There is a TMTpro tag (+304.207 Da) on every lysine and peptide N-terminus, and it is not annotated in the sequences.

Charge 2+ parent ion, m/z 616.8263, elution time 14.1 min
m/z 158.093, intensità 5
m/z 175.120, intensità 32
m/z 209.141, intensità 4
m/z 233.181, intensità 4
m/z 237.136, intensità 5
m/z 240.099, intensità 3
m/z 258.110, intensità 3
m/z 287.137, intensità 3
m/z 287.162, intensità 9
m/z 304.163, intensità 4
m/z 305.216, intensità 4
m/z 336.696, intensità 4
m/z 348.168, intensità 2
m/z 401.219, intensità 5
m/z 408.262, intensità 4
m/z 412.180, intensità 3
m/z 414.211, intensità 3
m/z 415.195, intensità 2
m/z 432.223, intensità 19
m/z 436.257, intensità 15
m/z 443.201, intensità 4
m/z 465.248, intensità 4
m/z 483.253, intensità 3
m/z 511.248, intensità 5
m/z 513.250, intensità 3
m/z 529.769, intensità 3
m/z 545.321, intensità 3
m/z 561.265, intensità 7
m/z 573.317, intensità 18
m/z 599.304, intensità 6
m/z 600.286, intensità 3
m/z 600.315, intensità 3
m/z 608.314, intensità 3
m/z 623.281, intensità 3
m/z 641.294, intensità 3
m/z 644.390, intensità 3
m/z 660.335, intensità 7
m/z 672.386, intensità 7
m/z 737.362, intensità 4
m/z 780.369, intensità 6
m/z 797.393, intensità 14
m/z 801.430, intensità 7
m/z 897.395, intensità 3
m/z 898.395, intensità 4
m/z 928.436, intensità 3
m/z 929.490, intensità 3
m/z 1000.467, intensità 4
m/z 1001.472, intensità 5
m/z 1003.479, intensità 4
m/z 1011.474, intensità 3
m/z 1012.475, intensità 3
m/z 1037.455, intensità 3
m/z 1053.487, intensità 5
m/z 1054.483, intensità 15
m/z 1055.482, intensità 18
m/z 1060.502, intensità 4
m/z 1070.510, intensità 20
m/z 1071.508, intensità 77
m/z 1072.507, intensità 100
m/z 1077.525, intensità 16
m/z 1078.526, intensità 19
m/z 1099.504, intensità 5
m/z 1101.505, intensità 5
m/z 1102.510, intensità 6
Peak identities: 158.093 is y1-NH3 | 175.120 is y1 | 287.137 is y2-NH3 | 304.163 is y2 | 305.216 is whole tag | 401.219 is b4²⁺ | 408.262 is a1 | 414.211 is y3-H2O | 415.195 is y3-NH3 | 432.223 is y3 | 436.257 is b1 | 465.248 is b5²⁺ | 529.769 is b6²⁺ | 545.321 is a2 | 561.265 is y4 | 573.317 is b2 | 608.314 is p-NH3²⁺ | 644.390 is a3 | 660.335 is y5 | 672.386 is b3 | 780.369 is y6-NH3 | 797.393 is y6 | 801.430 is b4 | 929.490 is b5
Plausible peptides: {"MHVEQER": "99%"}
Mods: only the fixed ones | Elemental formula: C45[13C]7H86N14[15N]2O16S | Theoretical neutral mass: 1231.6304 Da | Bond coverage: 6 of 6 | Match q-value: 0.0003 | Stretches of unproven order: none

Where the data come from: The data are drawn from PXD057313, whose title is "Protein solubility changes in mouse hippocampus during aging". The analysed material came from Mus musculus. Experimental condition: run type: fraction series; material: hippocampus; fraction: 27. Protein cleavage by trypsin. Data were collected with HCD fragmentation on Orbitrap Exploris 480.